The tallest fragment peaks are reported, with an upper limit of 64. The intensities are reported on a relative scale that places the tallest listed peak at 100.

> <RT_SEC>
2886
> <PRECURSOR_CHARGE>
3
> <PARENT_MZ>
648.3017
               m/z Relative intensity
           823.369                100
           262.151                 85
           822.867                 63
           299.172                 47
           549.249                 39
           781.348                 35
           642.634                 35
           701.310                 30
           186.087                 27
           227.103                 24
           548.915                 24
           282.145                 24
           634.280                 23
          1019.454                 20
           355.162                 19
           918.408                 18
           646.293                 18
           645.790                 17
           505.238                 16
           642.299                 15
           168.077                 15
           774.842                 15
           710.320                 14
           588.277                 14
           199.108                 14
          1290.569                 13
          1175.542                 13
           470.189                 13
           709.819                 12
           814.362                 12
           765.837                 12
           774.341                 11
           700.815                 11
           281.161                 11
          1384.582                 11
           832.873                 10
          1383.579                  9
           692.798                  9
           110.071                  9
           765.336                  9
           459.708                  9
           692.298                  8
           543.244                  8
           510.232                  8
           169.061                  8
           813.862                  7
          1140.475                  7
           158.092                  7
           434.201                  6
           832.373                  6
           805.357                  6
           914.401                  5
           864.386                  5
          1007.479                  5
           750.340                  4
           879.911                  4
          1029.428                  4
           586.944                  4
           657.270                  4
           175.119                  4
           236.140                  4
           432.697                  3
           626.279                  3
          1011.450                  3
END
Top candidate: QGLPEQN[Deamidated]GVTHFEAGDSR (confidence 0.99)
Calculated monoisotopic mass: 1941.8817 Da
Matched intensity: 91%
Bond coverage: 14 of 17
Order not shown by the fragments: Q1-G2, G8-V9, G15-D16
Peak annotations: 823.37 y15 2+ isotope; 262.15 y2; 822.87 y15 2+; 299.17 b3; 549.25 y15 3+ isotope; 781.35 y7; 642.63 p-H2O 3+ isotope; 701.31 y13-NH3 2+; 186.09 b2; 227.10 int PE; 548.92 y15 3+; 282.15 b3-NH3; 634.28 y6; 1019.45 y9; 355.16 int PEQ; 918.41 y8; 646.29 y12 2+ isotope; 645.79 y12 2+; 505.24 y5; 642.30 p-H2O 3+; 168.08 b2-H2O; 774.84 y14 2+ isotope; 710.32 y13 2+ isotope; 588.28 y11 2+; 199.11 int PE-CO; 1290.57 y12; 1175.54 y11; 470.19 int PEQN[Deamidated]; 709.82 y13 2+; 814.36 y15-NH3 2+; 765.84 y14-H2O 2+ isotope; 774.34 y14 2+; 700.82 y13-H2O 2+; 281.16 b3-H2O; 832.87 b16-H2O 2+ isotope; 110.07 imm(H); 765.34 y14-H2O 2+; 459.71 y8 2+; 510.23 y9 2+; 169.06 b2-NH3; 813.86 y15-H2O 2+; 158.09 a2; 434.20 y4; 832.37 b16-H2O 2+; 1007.48 b10-H2O; 750.34 b7-H2O; 175.12 y1; 626.28 int PEQN[Deamidated]GV

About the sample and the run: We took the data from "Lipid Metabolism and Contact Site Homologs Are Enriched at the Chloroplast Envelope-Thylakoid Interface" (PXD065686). The origin of the sample is Lathyrus oleraceus. The study asks how lipids move from the chloroplast envelope to the thylakoid membrane, testing for direct membrane contacts. Pea chloroplast membranes were split into inner envelope and thylakoid fractions and then separated on continuous sucrose gradients. Serial gradient fractions were profiled by proteomics to find proteins enriched in an intermediate-density membrane population. Sample conditions: material: chloroplast membrane fraction; extract: sucrose gradient membrane fraction, in-gel tryptic digest. Proteolysis: trypsin. Instrument | Orbitrap Eclipse.